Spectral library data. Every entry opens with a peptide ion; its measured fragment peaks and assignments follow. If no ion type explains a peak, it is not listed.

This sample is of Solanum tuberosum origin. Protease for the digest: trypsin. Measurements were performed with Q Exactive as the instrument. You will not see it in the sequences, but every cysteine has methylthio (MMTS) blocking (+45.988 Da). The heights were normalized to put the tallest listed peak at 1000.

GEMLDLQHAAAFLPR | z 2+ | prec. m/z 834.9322
102.054		121 [imm(E)]
104.054		656 [imm(M)]
110.072		605 [imm(H)]
120.082		536 [imm(F)]
157.110		172 [y1-H2O+]
255.147		254 [y2-NH3+]
441.752		143 [y8++]
532.325		183 [y4+]
546.225		214 [b5+]
603.363		246 [y5+]
674.394		507 [y6+]
745.436		720 [y7+]
882.495		1000 [y8+]
993.524		121 [y9-NH3+]
1010.554		462 [y9+]
1123.638		195 [y10+]
1238.666		299 [y11+]
Match probability: 99%